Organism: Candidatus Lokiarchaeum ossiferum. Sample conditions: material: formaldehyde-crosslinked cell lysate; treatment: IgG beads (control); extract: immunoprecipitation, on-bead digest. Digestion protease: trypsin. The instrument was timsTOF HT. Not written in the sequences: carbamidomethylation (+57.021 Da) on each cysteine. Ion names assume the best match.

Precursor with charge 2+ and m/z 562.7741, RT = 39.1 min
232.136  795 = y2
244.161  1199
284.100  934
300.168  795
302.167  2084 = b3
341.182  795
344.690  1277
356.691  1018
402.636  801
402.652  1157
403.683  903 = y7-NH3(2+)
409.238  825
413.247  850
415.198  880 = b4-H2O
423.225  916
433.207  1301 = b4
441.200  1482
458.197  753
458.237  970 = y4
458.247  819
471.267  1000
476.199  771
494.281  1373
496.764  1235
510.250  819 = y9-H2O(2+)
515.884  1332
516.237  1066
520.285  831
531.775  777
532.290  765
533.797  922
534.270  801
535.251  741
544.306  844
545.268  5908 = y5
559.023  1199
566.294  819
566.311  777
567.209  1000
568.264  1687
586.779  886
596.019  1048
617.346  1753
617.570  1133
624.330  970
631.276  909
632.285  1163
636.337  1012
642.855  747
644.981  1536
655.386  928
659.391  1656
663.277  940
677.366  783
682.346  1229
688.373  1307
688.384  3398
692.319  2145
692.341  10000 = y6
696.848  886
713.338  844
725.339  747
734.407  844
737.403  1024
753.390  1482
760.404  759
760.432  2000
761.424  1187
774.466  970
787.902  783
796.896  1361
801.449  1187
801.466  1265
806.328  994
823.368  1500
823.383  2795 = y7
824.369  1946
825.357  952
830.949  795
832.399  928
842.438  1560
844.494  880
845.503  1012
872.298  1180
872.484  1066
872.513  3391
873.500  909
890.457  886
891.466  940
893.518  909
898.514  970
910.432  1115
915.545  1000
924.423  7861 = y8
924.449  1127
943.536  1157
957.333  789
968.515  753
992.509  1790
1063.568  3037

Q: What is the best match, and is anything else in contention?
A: {"SLTMFSPEGR": "very high, 99%"}

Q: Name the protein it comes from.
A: Proteasome subunit alpha (NEF87_003031, A0ABY6HTK3), residues 13 to 22.

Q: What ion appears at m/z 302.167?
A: The peak at m/z 302.167 is b3: the first 3 residues (SLT), charge 1+.

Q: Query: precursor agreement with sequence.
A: m/z (calc) = 562.7739; error = +0.4 ppm.